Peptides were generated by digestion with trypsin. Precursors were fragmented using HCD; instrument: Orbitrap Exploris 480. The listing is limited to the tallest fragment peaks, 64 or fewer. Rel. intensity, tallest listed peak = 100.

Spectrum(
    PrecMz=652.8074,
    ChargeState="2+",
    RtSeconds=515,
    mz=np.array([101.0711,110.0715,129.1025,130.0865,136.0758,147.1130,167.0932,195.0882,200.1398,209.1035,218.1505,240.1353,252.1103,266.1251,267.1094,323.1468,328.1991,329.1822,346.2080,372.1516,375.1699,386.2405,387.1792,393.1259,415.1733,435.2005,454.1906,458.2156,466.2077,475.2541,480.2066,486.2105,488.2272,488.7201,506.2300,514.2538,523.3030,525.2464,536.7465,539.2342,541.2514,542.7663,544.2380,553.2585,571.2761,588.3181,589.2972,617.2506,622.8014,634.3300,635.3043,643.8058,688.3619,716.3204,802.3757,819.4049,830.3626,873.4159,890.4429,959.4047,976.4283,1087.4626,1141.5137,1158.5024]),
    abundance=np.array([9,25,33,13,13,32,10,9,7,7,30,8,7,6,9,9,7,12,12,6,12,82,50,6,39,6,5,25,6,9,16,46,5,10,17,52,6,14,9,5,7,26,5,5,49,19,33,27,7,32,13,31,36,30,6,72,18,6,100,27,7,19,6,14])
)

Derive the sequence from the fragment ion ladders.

Taking the precursor at m/z 652.8074 with its charge of 2+, we get a neutral mass of 1303.600 Da.

In the y series, reading runs from the C-terminus and begins at water plus a proton (19.018):
y1 147.1130: +128.0952 = K
y2 218.1505: +71.0375 = A
y3 346.2080: +128.0575 = Q
y4 475.2541: +129.0461 = E
y5 589.2972: +114.0431 = N
y6 688.3619: +99.0647 = V
y7 819.4049: +131.0430 = M
y8 890.4429: +71.0380 = A
Last y -> MH+ (whole peptide): 414.16 = a gap, not read here

b ladder, starting at 1.007 for a proton, read from the N-terminus:
b? 415.1733: +414.1660 = a gap, not read here
b? 486.2105: +71.0372 = A
b? 617.2506: +131.0401 = M
b? 716.3204: +99.0698 = V
b? 830.3626: +114.0422 = N
b? 959.4047: +129.0421 = E
b? 1087.4626: +128.0579 = Q
b? 1158.5024: +71.0398 = A
Last b ion to MH+ minus water: 128.09 = K

These singly charged ions give only part of the sequence: <gap 414.1660>AMVNEQAK.

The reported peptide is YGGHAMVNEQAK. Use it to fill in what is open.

YGGH accounts for the 414.1660 gap (calc. 414.165).
The whole peptide comes to 1303.598 Da, against 1303.600 measured.

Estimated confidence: near certain
Peaks accounted for: y8 at 890.4429, y7 at 819.4049, y9(2+) at 514.2538, a4 at 387.1792, y11(2+) at 571.2761, b5 at 486.2105, b4 at 415.1733, y6 at 688.3619, y5 at 589.2972, y1-H2O at 129.1025, y1 at 147.1130, precursor-H2O(2+) at 643.8058, b7 at 716.3204, y2 at 218.1505, b6 at 617.2506, b9 at 959.4047, y10(2+) at 542.7663, a5 at 458.2156, immonium H at 110.0715, b10 at 1087.4626, b8 at 830.3626, b9(2+) at 480.2066, b11 at 1158.5024, y1-NH3 at 130.0865, immonium Y at 136.0758, y3 at 346.2080, y3-NH3 at 329.1822, int(GH-CO) at 167.0932, y4 at 475.2541, int(GH) at 195.0882, immonium Q at 101.0711, int(GGHA) at 323.1468, int(GGH) at 252.1103, int(HA) at 209.1035, y3-H2O at 328.1991, y2-H2O at 200.1398, y8-NH3 at 873.4159, int(GHA) at 266.1251, int(NEQ) at 372.1516, y7-NH3 at 802.3757, b10(2+) at 544.2380